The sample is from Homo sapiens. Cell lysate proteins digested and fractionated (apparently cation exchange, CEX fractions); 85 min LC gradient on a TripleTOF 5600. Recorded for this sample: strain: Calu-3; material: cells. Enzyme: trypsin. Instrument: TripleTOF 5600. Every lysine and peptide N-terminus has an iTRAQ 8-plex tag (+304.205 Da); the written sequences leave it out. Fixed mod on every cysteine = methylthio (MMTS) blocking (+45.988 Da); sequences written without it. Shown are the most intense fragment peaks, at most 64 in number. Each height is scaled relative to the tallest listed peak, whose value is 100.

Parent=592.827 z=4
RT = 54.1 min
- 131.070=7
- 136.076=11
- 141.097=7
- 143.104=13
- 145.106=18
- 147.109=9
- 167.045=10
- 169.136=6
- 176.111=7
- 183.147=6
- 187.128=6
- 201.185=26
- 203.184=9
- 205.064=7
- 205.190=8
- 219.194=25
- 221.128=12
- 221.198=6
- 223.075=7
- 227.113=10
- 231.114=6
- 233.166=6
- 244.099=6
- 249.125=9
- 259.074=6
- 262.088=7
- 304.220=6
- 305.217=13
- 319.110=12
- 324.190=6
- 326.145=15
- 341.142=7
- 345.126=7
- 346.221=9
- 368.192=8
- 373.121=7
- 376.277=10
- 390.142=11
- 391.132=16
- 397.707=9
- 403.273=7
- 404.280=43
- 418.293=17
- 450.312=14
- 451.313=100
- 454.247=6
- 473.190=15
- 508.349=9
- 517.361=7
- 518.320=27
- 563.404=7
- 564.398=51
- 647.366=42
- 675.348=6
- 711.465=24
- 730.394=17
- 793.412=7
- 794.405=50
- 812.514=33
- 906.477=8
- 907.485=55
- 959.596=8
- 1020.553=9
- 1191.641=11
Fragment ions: int(GM(ox)) (205.06) | int(FT-28) (221.13) | int(FT-18) (231.11) | int(FT) (249.13) | b1 (404.28) | y1 (451.31) | b2 (518.32) | y2 (564.40) | b3 (647.37) | y3 (711.47) | b4 (794.41) | y4 (812.51) | b5 (907.49) | y5 (959.60) | b6 (1020.55) | b9 (1191.64)
Peptide matches:
#1 VNEM(ox)IIGGGM(ox)AFTFLK	75%
#2 VNEM(ox)IIGGGMAYTFLK	25%